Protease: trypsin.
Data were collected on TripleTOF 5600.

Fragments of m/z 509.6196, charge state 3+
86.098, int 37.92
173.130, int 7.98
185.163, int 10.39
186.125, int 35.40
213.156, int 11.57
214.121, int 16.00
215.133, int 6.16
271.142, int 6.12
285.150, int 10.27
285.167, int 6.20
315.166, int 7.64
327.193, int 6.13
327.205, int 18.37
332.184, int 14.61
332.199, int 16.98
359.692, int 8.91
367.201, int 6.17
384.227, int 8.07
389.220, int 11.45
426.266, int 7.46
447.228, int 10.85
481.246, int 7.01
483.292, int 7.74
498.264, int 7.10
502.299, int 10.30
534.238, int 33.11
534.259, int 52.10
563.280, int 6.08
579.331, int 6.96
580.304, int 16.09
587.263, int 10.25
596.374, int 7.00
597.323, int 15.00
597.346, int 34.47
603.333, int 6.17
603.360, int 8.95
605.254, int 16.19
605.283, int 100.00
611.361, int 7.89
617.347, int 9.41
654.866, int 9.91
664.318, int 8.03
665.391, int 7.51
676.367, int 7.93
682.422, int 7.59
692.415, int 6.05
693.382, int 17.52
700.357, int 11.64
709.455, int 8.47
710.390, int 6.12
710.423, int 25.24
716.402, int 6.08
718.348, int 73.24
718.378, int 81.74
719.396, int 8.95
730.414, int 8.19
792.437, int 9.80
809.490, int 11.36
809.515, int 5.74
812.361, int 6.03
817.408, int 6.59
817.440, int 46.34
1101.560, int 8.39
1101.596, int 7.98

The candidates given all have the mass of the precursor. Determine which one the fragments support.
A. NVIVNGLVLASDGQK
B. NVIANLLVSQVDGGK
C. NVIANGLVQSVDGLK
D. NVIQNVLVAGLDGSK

Answer: A

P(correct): 0.99
Peak assignments:
| m/z | ion |
|---|---|
| 86.098 | imm. L/I |
| 186.125 | a2 |
| 214.121 | b2 |
| 271.142 | internal VNG |
| 315.166 | y3-NH3 |
| 327.205 | b3 |
| 332.199 | y3 |
| 359.692 | y7(2+) |
| 384.227 | internal IVNG |
| 426.266 | b4 |
| 447.228 | y4 |
| 534.259 | y5 |
| 579.331 | b6-H2O |
| 580.304 | b6-NH3 |
| 597.346 | b6 |
| 605.283 | y6 |
| 692.415 | b7-H2O |
| 693.382 | b7-NH3 |
| 700.357 | y7-H2O |
| 710.423 | b7 |
| 718.378 | y7 |
| 809.490 | b8 |
| 817.440 | y8 |
| 1101.596 | y11 |